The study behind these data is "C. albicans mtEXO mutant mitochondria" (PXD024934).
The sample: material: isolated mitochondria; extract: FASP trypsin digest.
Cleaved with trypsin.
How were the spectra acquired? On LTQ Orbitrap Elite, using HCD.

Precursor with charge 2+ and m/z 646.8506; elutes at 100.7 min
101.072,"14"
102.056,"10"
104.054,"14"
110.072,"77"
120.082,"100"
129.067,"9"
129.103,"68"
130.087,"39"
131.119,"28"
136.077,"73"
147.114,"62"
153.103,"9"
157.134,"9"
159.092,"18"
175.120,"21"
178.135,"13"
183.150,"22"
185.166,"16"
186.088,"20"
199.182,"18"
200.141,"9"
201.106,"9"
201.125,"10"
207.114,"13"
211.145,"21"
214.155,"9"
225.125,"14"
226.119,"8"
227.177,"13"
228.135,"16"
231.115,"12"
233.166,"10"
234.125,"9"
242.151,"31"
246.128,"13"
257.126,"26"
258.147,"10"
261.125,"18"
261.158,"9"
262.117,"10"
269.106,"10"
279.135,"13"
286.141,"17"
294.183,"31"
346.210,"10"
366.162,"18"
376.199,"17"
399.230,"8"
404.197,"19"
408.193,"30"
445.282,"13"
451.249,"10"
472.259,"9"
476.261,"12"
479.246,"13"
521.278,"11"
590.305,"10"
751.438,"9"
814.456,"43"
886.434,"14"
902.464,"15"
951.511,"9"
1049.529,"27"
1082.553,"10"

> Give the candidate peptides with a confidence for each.
LPMHPYFIFK
Confidence: 99%

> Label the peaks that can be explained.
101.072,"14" none
102.056,"10" none
104.054,"14" imm M
110.072,"77" imm H
120.082,"100" imm F
129.067,"9" none
129.103,"68" y1-H2O
130.087,"39" y1-NH3
131.119,"28" none
136.077,"73" imm Y
147.114,"62" y1
153.103,"9" none
157.134,"9" none
159.092,"18" none
175.120,"21" none
178.135,"13" none
183.150,"22" a2
185.166,"16" none
186.088,"20" none
199.182,"18" none
200.141,"9" none
201.106,"9" none
201.125,"10" none
207.114,"13" none
211.145,"21" b2
214.155,"9" none
225.125,"14" none
226.119,"8" none
227.177,"13" none
228.135,"16" none
231.115,"12" none
233.166,"10" none
234.125,"9" none
242.151,"31" none
246.128,"13" none
257.126,"26" none
258.147,"10" none
261.125,"18" int. PY
261.158,"9" none
262.117,"10" none
269.106,"10" int. MH
279.135,"13" none
286.141,"17" none
294.183,"31" y2
346.210,"10" none
366.162,"18" int. PMH
376.199,"17" none
399.230,"8" none
404.197,"19" none
408.193,"30" int. PYF
445.282,"13" none
451.249,"10" a4
472.259,"9" none
476.261,"12" y7²⁺
479.246,"13" b4
521.278,"11" int. PYFI
590.305,"10" y9²⁺
751.438,"9" none
814.456,"43" y6
886.434,"14" b7
902.464,"15" none
951.511,"9" y7
1049.529,"27" none
1082.553,"10" y8

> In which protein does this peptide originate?
Cytochrome b (COB, P0C8L0), residues 219 to 228.

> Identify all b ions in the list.
b2, b4 and b7.

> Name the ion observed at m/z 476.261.
m/z 476.261: y7²⁺, the last 7 residues (HPYFIFK), charge 2+.

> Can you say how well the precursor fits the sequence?
The m/z should be 646.8466 in theory, so the error is +6.1 ppm.